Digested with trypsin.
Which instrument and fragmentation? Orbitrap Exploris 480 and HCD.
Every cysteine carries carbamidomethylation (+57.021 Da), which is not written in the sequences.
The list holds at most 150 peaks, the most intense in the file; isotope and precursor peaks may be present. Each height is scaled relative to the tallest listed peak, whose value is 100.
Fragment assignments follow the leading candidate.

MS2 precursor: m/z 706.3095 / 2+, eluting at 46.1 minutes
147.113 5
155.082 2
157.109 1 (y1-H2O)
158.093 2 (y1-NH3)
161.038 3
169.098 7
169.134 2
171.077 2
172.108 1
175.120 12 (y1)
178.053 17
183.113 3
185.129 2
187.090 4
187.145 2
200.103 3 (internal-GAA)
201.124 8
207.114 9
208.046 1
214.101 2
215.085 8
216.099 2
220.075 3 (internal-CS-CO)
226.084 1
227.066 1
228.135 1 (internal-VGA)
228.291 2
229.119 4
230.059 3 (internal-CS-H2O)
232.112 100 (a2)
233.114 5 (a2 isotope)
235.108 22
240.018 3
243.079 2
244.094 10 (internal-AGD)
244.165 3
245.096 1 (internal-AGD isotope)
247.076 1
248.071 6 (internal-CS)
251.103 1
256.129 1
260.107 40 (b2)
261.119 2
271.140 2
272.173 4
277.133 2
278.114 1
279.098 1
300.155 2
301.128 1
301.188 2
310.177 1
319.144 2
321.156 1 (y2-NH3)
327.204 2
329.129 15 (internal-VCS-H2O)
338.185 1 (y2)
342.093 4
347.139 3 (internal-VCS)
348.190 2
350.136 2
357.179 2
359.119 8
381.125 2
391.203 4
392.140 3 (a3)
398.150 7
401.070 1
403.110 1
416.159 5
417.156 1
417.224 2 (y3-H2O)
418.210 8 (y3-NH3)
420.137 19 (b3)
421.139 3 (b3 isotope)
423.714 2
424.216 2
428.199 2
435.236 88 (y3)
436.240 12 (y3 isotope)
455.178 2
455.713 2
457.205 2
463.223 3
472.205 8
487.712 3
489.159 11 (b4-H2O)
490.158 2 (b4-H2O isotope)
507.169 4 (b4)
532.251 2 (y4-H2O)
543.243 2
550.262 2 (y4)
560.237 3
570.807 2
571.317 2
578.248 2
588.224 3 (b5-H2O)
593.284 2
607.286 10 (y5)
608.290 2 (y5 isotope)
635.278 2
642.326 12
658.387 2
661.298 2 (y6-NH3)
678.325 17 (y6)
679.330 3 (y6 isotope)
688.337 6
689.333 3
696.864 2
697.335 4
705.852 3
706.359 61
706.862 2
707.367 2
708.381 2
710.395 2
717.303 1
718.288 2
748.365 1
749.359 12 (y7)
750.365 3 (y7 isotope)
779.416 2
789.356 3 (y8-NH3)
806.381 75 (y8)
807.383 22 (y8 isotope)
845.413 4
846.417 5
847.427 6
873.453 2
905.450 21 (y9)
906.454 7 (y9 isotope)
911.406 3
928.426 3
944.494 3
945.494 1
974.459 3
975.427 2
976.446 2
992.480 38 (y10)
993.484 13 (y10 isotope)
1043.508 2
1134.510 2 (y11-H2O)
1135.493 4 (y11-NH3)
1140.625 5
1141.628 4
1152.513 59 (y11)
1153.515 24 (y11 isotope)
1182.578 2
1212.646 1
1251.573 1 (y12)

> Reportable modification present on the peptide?
No modifications to list.

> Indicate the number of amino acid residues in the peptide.
The peptide is 13 residues long.

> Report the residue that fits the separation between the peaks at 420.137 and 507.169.
Here the gap is 87.032, a match for serine (S) with its residue mass of 87.032.

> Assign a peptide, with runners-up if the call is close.
CVCSVGAAGDPYR
Estimated confidence: confident, 99%

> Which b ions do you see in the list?
b2, b3 and b4.